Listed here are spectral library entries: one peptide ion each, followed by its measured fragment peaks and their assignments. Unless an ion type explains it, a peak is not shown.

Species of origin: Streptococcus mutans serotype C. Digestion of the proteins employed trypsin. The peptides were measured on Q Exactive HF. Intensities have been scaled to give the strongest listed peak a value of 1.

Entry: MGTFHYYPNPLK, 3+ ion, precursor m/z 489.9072
104.053 / 0.667 imm(M)
110.071 / 0.455 imm(H)
120.081 / 0.428 imm(F)
129.102 / 0.647 y1-H2O
130.086 / 0.323 y1-NH3
136.076 / 1.000 imm(Y)
147.112 / 0.542 y1
260.193 / 0.083 y2
262.120 / 0.124 a3
357.249 / 0.446 y3
443.204 / 0.121 internal GTFH
516.265 / 0.197 y8^2+
568.347 / 0.481 y5
668.840 / 0.057 y11^2+
731.410 / 0.183 y6
894.462 / 0.258 y7
900.370 / 0.064 b7
1031.520 / 0.048 y8
Estimated confidence: near certain, 99%

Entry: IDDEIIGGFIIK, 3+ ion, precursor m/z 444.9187
120.081 / 0.689 imm(F)
129.102 / 0.197 y1-H2O
130.086 / 0.491 y1-NH3
147.113 / 0.247 y1
187.143 / 0.099 y3^2+
201.124 / 0.098 a2
229.120 / 0.185 b2
260.195 / 0.423 y2
262.119 / 0.603 internal GGF
344.145 / 0.518 b3
358.162 / 0.074 internal DEI
360.104 / 0.479 internal DDE
373.280 / 0.099 y3
375.203 / 0.511 internal IGGF
473.187 / 0.752 b4
577.375 / 0.077 y5
634.393 / 1.000 y6
747.475 / 0.165 y7
Estimated confidence: near certain, 99%

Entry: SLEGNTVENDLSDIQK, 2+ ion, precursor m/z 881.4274
129.102 / 0.179 y1-H2O
173.129 / 1.000 a2
201.124 / 0.298 b2
257.161 / 0.165 y2-H2O
503.283 / 0.151 y4
590.315 / 0.201 y5
818.440 / 0.184 y7
932.461 / 0.419 y8
1061.505 / 0.976 y9
1160.573 / 0.476 y10
1261.602 / 0.274 y11
Estimated confidence: near certain, 99%